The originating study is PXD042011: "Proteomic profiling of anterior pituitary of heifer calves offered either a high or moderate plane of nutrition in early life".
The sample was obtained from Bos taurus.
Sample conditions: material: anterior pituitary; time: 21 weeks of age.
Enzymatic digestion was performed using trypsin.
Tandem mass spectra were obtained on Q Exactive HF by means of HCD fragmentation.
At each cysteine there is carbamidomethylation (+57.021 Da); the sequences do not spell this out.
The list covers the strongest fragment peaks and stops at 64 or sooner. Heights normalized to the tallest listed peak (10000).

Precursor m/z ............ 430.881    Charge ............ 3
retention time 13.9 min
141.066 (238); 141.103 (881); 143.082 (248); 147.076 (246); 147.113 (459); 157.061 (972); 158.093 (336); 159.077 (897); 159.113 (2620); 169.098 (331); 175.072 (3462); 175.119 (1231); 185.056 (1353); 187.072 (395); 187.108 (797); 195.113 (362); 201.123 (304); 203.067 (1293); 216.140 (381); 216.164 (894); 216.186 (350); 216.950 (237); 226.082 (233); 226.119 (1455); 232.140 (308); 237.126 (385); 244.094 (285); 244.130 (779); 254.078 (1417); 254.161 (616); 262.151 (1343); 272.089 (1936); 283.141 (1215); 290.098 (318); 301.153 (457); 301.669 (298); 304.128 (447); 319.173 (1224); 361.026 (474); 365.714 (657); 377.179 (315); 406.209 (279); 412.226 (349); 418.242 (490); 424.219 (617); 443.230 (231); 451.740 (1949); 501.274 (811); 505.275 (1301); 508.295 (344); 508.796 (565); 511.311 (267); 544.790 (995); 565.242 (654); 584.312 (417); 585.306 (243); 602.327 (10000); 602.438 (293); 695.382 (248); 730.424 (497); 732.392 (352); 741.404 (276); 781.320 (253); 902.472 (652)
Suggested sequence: DSSVGDKPSVSGR [99%]
Modified residues: none
Calculated monoisotopic mass: 1289.6212 Da
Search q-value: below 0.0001
From protein: Protein transport protein sec16 (SEC16A, F1N6K7)
Organism: Bos taurus
Neutral mass: 1289.621 Da
Stretches of unproven order: D1-S2, G5-D6
Labelled peaks:
m/z 158.093: y1-NH3+
m/z 159.113: SV-CO internal
m/z 169.098: SV-H2O internal
m/z 175.072: a2+
m/z 175.119: y1+
m/z 185.056: b2-H2O+
m/z 187.108: SV internal
m/z 203.067: b2+
m/z 232.140: y2+
m/z 244.130: DK internal
m/z 272.089: b3-H2O+
m/z 290.098: b3+
m/z 301.153: GDK internal
m/z 301.669: y6++
m/z 319.173: y3+
m/z 365.714: y7++
m/z 418.242: y4+
m/z 443.230: y9-NH3++
m/z 451.740: y9++
m/z 501.274: y10++
m/z 505.275: y5+
m/z 544.790: y11++
m/z 584.312: y6-H2O+
m/z 585.306: y6-NH3+
m/z 602.327: y6+
m/z 730.424: y7+
m/z 902.472: y9+